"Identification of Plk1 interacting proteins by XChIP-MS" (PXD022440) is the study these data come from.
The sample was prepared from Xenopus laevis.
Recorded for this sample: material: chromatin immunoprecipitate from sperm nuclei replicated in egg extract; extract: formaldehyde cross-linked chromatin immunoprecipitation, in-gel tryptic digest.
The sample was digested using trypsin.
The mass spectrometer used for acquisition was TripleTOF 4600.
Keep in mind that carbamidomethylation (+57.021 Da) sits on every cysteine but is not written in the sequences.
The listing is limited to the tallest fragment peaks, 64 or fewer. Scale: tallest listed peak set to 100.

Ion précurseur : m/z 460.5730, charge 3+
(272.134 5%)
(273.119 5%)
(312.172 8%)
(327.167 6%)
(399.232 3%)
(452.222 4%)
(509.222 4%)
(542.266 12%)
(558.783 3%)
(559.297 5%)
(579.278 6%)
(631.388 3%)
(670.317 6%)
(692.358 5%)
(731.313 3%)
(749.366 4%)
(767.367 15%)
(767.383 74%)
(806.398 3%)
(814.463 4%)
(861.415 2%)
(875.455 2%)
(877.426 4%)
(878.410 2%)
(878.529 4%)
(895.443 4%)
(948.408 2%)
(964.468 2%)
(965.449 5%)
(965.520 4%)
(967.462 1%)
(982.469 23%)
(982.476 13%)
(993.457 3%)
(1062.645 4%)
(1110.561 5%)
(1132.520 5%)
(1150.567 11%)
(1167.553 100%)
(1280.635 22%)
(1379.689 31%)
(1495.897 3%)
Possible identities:
#1 VIGQSQPQTEHR (0.99)
PTMs: none; Elemental formula: C57H94N20O20; Calculated mass: 1378.6953 Da; Explained intensity: 64%; Neutral mass: 1378.697 Da; Order not shown by the fragments: G3-Q4, T9-E10, H11-R12
Interpreted peaks: 1167.553 (y10); 767.383 (y6); 982.469 (y8); 1280.635 (y11); 542.266 (y4); 312.172 (y2); 327.167 (internal-PQT); 670.317 (y5); 273.119 (internal-GQS); 965.449 (y8-NH3); 749.366 (y6-H2O); 877.426 (y7-H2O); 895.443 (y7); 878.410 (y7-NH3); 964.468 (y8-H2O)